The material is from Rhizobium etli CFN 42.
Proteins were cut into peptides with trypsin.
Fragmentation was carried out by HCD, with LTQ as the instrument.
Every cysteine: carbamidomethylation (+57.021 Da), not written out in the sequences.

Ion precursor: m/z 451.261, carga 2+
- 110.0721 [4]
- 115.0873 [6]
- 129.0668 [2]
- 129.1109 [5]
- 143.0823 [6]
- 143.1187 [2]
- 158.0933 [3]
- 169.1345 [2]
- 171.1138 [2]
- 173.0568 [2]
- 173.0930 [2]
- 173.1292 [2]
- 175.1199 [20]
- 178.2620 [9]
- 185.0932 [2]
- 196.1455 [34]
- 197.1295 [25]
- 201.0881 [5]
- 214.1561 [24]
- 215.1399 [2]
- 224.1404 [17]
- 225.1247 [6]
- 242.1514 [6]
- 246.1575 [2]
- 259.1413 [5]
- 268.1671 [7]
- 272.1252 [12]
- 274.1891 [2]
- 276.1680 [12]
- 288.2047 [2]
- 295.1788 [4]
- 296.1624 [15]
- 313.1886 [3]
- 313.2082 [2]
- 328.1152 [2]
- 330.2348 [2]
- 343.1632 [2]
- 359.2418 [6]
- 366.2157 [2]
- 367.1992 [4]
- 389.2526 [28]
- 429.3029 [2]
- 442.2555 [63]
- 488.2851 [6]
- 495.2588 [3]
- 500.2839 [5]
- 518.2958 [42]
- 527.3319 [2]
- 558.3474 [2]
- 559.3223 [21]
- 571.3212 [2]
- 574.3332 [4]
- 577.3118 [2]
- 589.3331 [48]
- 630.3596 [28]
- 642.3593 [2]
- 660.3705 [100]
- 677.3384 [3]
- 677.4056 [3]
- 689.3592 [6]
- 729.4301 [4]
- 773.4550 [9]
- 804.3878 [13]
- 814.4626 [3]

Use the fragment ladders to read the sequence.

The precursor at m/z 451.261 with charge 2+ has a neutral mass of 900.507 Da.

y ions read from the C-terminal end; the starting point is water plus a proton (19.018):
y1 175.1199: +156.1021 = R
y2 276.1680: +101.0481 = T
y3 389.2526: +113.0846 = L/I
y4 518.2958: +129.0432 = E
y5 589.3331: +71.0373 = A
y6 660.3705: +71.0374 = A
y7 773.4550: +113.0845 = L/I
Last y ion to whole peptide (MH+): 128.06 = Q

b-ion ladder, read starting at the N-terminus, from a single proton (1.007):
b2 242.1514: +241.1441 = a gap that fits L/I + Q (order open)
b3 313.1886: +71.0372 = A

QLAAEITR matches; calculated mass 900.503 Da. The steps do not tell L from I, so the letters chosen there are not shown by the ladders.

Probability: 99%
What each peak is: y6 (660.3705), prec-H2O++ (442.2555), y5 (589.3331), y4 (518.2958), y3 (389.2526), internal IT-H2O (197.1295), a2 (214.1561), y1 (175.1199), b2-H2O (224.1404), b3-NH3 (296.1624), y2 (276.1680), internal AAE (272.1252), y7 (773.4550), b2 (242.1514), internal AA (143.0823), b2-NH3 (225.1247), internal AA-CO (115.0873), y2-NH3 (259.1413), internal AE (201.0881), y4-H2O (500.2839), b3-H2O (295.1788), b4-NH3 (367.1992), b5-H2O (495.2588), b3 (313.1886), y1-NH3 (158.0933), internal AE-CO (173.0930), b4-H2O (366.2157), internal IT (215.1399), y5-H2O (571.3212), y6-H2O (642.3593)